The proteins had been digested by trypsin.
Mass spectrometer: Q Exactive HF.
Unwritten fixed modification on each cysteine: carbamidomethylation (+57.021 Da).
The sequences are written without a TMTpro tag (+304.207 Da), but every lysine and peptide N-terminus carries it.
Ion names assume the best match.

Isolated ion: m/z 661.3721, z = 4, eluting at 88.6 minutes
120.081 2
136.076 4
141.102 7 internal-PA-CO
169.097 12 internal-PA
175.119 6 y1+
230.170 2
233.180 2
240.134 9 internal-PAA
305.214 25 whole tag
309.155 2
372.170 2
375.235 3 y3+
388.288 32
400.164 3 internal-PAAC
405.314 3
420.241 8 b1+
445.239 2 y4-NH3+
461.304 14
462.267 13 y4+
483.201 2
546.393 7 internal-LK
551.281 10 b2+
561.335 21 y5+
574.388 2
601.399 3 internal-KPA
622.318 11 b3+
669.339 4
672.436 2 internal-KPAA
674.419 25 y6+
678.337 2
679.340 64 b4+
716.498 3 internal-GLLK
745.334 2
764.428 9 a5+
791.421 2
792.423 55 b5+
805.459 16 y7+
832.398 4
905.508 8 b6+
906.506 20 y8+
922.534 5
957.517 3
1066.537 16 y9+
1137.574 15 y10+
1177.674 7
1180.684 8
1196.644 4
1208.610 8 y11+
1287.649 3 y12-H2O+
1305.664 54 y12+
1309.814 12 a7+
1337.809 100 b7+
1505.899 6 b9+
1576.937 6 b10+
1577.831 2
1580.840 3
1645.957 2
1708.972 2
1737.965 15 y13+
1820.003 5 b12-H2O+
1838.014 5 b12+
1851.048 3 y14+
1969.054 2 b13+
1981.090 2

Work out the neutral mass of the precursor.
Computed: 2641.459 Da. Method: (m/z − 1.00728) × 4.

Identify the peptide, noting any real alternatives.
{"DMAGLLKPAACTMLVSSLR": "very high"}

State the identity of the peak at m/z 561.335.
Peak at m/z 561.335, assigned y5+: the last 5 residues (VSSLR), charge 1+.

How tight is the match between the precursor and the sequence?
The theoretical value, m/z 661.3726, yields a relative error of -0.8 ppm.

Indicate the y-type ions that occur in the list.
y1, y3, y4, y5, y6, y7, y8, y9, y10, y11, y12, y13 and y14.

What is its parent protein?
Pyruvate carboxylase, mitochondrial (Pc, P52873), residues 742 to 760.